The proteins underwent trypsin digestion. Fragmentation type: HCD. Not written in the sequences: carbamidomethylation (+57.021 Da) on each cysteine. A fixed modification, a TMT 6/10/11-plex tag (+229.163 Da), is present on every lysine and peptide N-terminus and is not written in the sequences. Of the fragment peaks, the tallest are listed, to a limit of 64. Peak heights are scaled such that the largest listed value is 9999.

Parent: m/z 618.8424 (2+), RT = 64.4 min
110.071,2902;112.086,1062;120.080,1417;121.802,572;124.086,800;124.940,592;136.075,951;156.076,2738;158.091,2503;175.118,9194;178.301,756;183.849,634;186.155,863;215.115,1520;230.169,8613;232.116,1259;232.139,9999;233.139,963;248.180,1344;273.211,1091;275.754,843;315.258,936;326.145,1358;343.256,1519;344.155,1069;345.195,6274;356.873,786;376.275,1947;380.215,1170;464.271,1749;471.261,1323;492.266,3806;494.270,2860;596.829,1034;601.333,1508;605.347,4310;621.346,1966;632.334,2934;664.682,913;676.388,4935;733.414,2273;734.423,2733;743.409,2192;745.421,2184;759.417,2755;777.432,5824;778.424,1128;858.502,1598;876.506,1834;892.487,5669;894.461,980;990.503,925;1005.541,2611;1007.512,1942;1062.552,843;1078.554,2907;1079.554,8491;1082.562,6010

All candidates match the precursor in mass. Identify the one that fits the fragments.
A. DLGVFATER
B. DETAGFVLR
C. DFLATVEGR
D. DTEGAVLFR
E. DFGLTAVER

C. Per candidate, the matched b and y ions number 4 for A, 4 for B, 13 for C, 4 for D and 6 for E.

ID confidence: confident
Fragment annotation: imm R-NH3 112.086; imm F 120.080; y1-NH3 158.091; y1 175.118; y2-NH3 215.115; intact tag 230.169; y2 232.139; y3-NH3 344.155; b1 345.195; a2 464.271; b2 492.266; b3 605.347; y6 632.334; b4 676.388; y7 745.421; b5-H2O 759.417; b5 777.432; b6 876.506; y8 892.487; b7 1005.541; b8 1062.552